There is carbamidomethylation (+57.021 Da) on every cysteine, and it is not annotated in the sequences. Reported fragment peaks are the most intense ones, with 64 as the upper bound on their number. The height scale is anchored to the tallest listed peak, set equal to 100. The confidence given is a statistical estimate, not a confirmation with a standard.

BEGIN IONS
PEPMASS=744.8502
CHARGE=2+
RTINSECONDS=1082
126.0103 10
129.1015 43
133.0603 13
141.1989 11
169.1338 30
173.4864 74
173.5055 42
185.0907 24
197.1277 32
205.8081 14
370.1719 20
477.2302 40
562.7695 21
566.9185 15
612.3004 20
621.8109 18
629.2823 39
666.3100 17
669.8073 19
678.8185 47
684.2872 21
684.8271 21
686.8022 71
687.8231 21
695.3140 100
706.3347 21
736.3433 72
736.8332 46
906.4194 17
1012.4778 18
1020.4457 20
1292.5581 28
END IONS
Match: VPSGQNAETQKTDN
Estimated probability: 99%
Chemical formula: C59H97N19O26; Theoretical neutral mass: 1487.6852 Da; Share of listed intensity explained: 59%; Species: Mus musculus; Precursor neutral mass: 1487.686 Da
Assigned peaks:
695.3140: y13++
736.3433: parent-NH3++
686.8022: y13-NH3++
678.8185: b13++
477.2302: y4+
197.1277: b2+
169.1338: a2+
1292.5581: y12+
185.0907: int. PS
706.3347: y6+
370.1719: int. PSGQ
612.3004: b12-H2O++
1020.4457: y9+
669.8073: b13-H2O++
1012.4778: b10+
906.4194: y8+
133.0603: y1+

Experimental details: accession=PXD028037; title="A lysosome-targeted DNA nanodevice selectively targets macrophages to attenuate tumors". Sample source (organism): Mus musculus. Proteins were digested with trypsin. Fragmentation: HCD; instrument: Orbitrap Fusion Lumos.